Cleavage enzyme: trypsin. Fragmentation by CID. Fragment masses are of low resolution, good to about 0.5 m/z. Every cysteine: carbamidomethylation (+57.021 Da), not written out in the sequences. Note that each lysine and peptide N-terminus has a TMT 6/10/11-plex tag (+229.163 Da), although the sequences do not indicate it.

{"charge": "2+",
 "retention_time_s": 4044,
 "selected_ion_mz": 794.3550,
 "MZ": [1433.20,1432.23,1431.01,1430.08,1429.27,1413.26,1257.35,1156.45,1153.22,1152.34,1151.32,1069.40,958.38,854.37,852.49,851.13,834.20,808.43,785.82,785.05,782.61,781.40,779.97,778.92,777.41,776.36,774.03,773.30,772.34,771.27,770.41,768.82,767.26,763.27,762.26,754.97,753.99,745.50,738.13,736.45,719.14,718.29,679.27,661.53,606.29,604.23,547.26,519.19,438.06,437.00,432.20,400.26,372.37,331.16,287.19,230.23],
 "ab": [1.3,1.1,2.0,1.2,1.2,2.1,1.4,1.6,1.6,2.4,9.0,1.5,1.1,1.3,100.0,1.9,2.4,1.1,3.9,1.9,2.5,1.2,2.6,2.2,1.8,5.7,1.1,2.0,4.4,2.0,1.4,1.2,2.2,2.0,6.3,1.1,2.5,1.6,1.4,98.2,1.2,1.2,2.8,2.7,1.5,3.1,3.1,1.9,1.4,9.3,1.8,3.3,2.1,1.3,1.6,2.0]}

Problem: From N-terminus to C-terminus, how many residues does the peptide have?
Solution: Peptide length = 12 residues.

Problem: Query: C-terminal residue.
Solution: It is arginine (R).

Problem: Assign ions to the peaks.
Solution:
ion	m/z
y3	437.00
y6	736.45
b6	852.49
b9	1151.32
b11	1413.26
y3 13C	438.06
b9 13C	1152.34

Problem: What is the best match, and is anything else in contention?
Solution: TTSSMDPSDMMR
Posterior probability: 0.99